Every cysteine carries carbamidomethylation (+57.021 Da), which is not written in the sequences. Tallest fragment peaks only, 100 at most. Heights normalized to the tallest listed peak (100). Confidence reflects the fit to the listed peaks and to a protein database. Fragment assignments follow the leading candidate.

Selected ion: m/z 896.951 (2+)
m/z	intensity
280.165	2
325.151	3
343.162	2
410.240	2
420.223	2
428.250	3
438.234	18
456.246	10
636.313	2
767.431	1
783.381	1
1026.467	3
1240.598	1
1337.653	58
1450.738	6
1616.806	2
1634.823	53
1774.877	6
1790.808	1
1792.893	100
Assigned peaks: {"325.151": "b4-H2O", "343.162": "b4", "428.250": "a5", "438.234": "b5-H2O", "456.246": "b5", "636.313": "y5", "767.431": "b7", "783.381": "y6", "1026.467": "y8", "1240.598": "y9", "1337.653": "y10", "1450.738": "y11", "1616.806": "y13-H2O", "1634.823": "y13", "1792.893": "precursor"}
Candidate sequences: {"SAPSIPK(hib)ENFSCLTR": 0.90}
Calculated mass: 1791.8825 Da; Share of listed intensity explained: 95%; Bonds covered: 7 of 14; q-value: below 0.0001; Protein match: Malate dehydrogenase, cytoplasmic (Mdh1, P14152); Residues: 143-157; Taxon: Mus musculus; Neutral mass: 1791.887 Da; Residues the ladder does not order: S1-A2, P3-S4, E8-N9, S11-R15

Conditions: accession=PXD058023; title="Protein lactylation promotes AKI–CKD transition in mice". Sample source (organism): Mus musculus. Conditions of this sample: material: kidney. The protein sample was treated with trypsin for digestion. Instrument of acquisition: timsTOF Pro. The peak lists were processed by MaxQuant, which moves fragments of known charge to their 1+ m/z.